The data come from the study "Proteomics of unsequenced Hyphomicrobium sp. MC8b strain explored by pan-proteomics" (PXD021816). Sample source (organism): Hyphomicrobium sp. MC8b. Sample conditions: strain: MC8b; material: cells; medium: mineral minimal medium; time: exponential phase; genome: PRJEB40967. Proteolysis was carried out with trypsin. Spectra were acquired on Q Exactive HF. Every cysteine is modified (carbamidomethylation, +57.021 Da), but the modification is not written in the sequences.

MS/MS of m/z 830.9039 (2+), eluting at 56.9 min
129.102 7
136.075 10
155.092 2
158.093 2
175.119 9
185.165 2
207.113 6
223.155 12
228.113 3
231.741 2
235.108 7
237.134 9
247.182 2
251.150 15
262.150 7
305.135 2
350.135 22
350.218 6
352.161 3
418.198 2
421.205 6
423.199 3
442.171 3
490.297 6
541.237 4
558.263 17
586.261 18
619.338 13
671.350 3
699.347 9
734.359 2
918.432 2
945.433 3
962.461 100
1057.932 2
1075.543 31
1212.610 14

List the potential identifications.
YADVHLPMDETLTR, 99%

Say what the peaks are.
y8 = 962.46, y9 = 1075.54, b3 = 350.14, b5 = 586.26, a5 = 558.26, internal HL = 251.15, y10 = 1212.61, y5 = 619.34, internal HL-CO = 223.16, Imm-Y = 136.08, internal VH = 237.13, y1 = 175.12, b6 = 699.35, b2 = 235.11, internal VHL = 350.22, y4 = 490.30, a2 = 207.11, internal ADVH = 423.20, a6 = 671.35, internal DVH = 352.16, y8-NH3 = 945.43, y1-NH3 = 158.09